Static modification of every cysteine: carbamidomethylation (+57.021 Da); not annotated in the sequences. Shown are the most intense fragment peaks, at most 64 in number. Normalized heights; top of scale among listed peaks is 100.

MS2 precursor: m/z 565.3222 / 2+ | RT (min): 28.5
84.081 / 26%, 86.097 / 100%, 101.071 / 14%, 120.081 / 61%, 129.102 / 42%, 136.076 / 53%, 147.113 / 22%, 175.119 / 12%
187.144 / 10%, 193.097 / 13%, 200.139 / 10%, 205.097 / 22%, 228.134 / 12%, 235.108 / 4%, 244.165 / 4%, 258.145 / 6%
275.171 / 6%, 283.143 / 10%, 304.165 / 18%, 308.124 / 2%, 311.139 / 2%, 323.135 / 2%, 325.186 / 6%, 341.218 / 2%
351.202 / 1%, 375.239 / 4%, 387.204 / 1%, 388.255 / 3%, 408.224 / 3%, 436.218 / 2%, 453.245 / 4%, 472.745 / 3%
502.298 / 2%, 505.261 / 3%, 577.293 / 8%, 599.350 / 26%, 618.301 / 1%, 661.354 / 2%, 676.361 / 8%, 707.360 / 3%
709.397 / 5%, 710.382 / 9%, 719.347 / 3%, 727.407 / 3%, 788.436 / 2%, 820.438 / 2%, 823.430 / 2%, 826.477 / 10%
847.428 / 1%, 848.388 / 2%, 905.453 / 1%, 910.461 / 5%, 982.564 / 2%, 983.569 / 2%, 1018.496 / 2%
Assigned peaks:
147.113  y1
275.171  y2
388.255  y3
502.298  y4
599.350  y5
727.407  y6
826.477  y7
982.564  y9
205.097  b2
304.165  b3
129.102  y1-H2O
258.145  y2-NH3
710.382  y6-NH3
200.139  internal VQ-CO
228.134  internal VQ
325.186  internal VQP
453.245  internal QPNI
84.081  imm(K-NH3)
86.097  imm(L/I)
101.071  imm(Q)
120.081  imm(F)
983.569  y9 iso1
ID: FGVVQPNIQK - 99%
Formula: C52H84N14O14
Monoisotopic mass: 1128.6291 Da
Precursor mass error: +0.6 ppm
Intensity explained: 69%
Bond coverage: 9 of 9
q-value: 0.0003
Observed mass: 1128.630 Da
Probably mixed in: GYSFVTTAER (2+, m/z 565.78): y1 175.119, b3 308.124, y5 577.293, y6 676.361, y7 823.430, y8 910.461

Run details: Peptides were produced with trypsin as the protease. The mass spectrometer used for acquisition was Q Exactive HF.